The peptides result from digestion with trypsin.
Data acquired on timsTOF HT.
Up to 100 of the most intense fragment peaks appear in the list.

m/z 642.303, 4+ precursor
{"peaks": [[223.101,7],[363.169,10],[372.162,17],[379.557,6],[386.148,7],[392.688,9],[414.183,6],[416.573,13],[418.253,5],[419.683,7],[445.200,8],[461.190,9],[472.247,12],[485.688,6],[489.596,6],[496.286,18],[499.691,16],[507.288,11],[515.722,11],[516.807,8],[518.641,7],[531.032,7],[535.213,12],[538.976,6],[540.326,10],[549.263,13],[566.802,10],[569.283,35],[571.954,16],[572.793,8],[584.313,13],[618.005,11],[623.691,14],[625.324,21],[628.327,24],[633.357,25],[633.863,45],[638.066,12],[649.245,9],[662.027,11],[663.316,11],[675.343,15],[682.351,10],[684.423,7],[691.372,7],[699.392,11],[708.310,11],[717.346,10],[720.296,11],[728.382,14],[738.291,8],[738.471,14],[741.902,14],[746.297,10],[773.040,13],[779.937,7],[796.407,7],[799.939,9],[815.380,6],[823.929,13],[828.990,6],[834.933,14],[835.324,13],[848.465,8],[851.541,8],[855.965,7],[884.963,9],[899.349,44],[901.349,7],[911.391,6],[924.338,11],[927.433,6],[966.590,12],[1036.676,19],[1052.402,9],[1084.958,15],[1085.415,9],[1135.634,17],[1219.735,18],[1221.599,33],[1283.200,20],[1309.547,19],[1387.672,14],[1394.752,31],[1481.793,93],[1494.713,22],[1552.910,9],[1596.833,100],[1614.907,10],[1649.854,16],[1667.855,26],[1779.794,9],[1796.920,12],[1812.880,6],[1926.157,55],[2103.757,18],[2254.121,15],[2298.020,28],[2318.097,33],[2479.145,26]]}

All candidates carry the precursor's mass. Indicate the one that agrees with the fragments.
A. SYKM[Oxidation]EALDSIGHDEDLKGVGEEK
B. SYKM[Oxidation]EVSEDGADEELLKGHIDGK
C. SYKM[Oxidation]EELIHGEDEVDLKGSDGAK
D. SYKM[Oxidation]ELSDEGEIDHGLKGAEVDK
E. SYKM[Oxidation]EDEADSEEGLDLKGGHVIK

SYKM[Oxidation]EDEADSEEGLDLKGGHVIK, listed as E.

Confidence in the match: high, 99%
Annotated peaks: y11^3 at 379.557; b8^2 at 485.688; y10^2 at 540.326; y12^2 at 633.357; y7 at 738.471; y8 at 851.541; b7 at 899.349; y9 at 966.590; b9 at 1085.415; y13 at 1394.752; y14 at 1481.793; y15 at 1596.833; y16-18 at 1649.854; y16 at 1667.855; y17 at 1796.920; y22 at 2479.145